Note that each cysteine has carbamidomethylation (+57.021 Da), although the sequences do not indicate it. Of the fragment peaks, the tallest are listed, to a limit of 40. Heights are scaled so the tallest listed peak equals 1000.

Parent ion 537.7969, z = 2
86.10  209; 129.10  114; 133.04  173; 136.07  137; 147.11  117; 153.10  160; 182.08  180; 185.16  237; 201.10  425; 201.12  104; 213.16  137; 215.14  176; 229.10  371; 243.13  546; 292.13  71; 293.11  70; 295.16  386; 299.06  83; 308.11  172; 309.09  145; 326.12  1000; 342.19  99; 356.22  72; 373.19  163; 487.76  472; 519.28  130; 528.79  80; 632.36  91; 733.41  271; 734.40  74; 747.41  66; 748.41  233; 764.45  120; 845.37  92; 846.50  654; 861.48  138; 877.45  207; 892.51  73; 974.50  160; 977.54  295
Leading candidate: PMLTIKEDK
Match probability: 0.99
Formula: C47H83N11O15S; Calculated monoisotopic mass: 1073.5791 Da; Precursor error: +0.2 ppm; Share of listed intensity explained: 34%; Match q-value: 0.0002; From protein: Leucine--tRNA ligase, cytoplasmic (LARS1, Q9P2J5); Species: Homo sapiens; Precursor neutral mass: 1073.579 Da; Termini: one end was not made by the enzyme
Explained peaks:
86.10  209 <immonium L/I>; 129.10  114 <y1-H2O>; 133.04  173 <?>; 136.07  137 <?>; 147.11  117 <y1>; 153.10  160 <?>; 182.08  180 <?>; 185.16  237 <?>; 201.10  425 <a2>; 201.12  104 <?>; 213.16  137 <?>; 215.14  176 <?>; 229.10  371 <b2>; 243.13  546 <?>; 292.13  71 <?>; 293.11  70 <?>; 295.16  386 <?>; 299.06  83 <?>; 308.11  172 <?>; 309.09  145 <?>; 326.12  1000 <?>; 342.19  99 <b3>; 356.22  72 <?>; 373.19  163 <?>; 487.76  472 <?>; 519.28  130 <y4>; 528.79  80 <precursor-H2O++>; 632.36  91 <y5>; 733.41  271 <y6>; 734.40  74 <?>; 747.41  66 <?>; 748.41  233 <?>; 764.45  120 <?>; 845.37  92 <?>; 846.50  654 <y7>; 861.48  138 <?>; 877.45  207 <?>; 892.51  73 <?>; 974.50  160 <?>; 977.54  295 <y8>

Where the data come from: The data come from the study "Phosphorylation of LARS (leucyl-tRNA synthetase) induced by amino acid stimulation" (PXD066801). Organism(s): Homo sapiens. Conditions of this sample: strain: HEK293T; material: cells; genotype: overexpression of FLAG-tagged LARS; extract: anti-FLAG affinity purification, in-gel digest of LARS band. Cleavage enzyme: trypsin. Acquisition instrument: Orbitrap Eclipse.